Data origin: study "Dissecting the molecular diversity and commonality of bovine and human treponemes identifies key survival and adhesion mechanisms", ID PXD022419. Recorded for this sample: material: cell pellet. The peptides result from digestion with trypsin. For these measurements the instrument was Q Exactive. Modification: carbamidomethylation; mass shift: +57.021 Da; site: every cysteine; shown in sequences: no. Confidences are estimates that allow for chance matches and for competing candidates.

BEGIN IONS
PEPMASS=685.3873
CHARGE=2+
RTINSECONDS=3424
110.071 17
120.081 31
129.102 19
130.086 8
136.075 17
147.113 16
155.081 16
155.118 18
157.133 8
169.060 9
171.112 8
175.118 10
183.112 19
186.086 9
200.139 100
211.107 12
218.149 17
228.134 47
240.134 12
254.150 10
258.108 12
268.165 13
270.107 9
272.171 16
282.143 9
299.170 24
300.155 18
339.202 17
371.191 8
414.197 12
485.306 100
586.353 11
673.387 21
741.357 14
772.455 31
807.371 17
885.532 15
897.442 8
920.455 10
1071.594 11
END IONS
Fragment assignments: 147.113 (y1 +K), 218.149 (y2 +A), 485.306 (y5 +PGL), 586.353 (y6 +T), 673.387 (y7 +S), 772.455 (y8 +V), 885.532 (y9 +I), 1071.594 (y11 +DA), 228.134 (b2 +NL), 299.170 (b3 +A), 414.197 (b4 +D), 129.102 (y1-H2O), 130.086 (y1-NH3), 211.107 (b2-NH3), 282.143 (b3-NH3), 200.139 (a2), 155.081 (int PG), 171.112 (int GL), 258.108 (int ADA), 268.165 (int PGL), 300.155 (int LAD), 339.202 (int PGLA), 371.191 (int LADA)
Candidate: NLADAIVSTPGLAK
Est. probability: 99%
Close rivals: n/a
PTMs: none
Formula: C60H104N16O20
Calculated mass: 1368.7613 Da
Backbone bonds with an ion: 10 of 13
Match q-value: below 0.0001